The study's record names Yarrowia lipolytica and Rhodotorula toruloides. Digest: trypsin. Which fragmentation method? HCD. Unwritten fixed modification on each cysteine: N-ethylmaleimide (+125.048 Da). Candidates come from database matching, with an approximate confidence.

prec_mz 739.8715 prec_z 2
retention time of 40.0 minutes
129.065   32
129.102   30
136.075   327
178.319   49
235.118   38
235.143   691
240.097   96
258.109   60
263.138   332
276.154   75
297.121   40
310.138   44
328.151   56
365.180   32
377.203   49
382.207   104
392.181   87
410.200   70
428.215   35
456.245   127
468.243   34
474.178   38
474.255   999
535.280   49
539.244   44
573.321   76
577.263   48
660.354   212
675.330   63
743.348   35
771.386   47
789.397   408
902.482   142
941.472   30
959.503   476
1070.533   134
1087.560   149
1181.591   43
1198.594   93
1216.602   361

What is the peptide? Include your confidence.
1) YVEQGIESVPTEK - 0.99

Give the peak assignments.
[(474.255, "y4+"), (235.143, "a2+"), (959.503, "y9+"), (789.397, "y7+"), (1216.602, "y11+"), (263.138, "b2+"), (136.075, "imm Y"), (660.354, "y6+"), (1087.560, "y10+"), (902.482, "y8+"), (1070.533, "y10-NH3+"), (456.245, "y4-H2O+"), (240.097, "internal-EQ-H2O"), (1198.594, "y11-H2O+"), (392.181, "b3+"), (573.321, "y5+"), (276.154, "y2+"), (258.109, "internal-EQ"), (328.151, "internal-PTE"), (377.203, "y3+"), (535.280, "y10-H2O++"), (577.263, "b5+"), (771.386, "y7-H2O+"), (310.138, "internal-PTE-H2O"), (428.215, "internal-EQGI"), (129.102, "y1-H2O+")]